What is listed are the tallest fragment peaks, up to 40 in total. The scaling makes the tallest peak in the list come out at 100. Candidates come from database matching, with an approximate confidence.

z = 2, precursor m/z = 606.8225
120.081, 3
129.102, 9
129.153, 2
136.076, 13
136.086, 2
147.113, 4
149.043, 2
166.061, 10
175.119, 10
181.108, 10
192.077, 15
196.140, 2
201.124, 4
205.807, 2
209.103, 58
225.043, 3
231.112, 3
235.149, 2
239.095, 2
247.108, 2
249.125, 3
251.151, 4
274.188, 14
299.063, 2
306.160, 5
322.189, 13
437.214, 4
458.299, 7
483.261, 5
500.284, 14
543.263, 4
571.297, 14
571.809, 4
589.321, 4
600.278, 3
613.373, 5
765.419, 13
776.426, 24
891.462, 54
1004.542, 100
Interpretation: AHLDYIPEVR (prob. 99%)
Theoretical neutral mass: 1211.6299 Da
Error: +0.5 ppm
Bonds covered: 8 of 9
Taxon: Trichoplusia ni
Stretches of unproven order: P7-E8
Assigned peaks:
136.076 imm Y
175.119 y1
181.108 a2
209.103 b2
251.151 internal HL
274.188 y2
322.189 b3
437.214 b4
483.261 y4-NH3
500.284 y4
571.297 y9 2+
600.278 b5
613.373 y5
776.426 y6
891.462 y7
1004.542 y8

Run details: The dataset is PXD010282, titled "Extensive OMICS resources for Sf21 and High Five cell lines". The study covers Spodoptera frugiperda and Trichoplusia ni. Sample details: strain: High Five; material: cells; extract: tryptic peptides, high pH reversed-phase prefractionated; method: MaxQuant Andromeda peak list, HCD FTMS. Digestion was done with trypsin. The software merged each recognised isotope cluster into one peak at charge 1.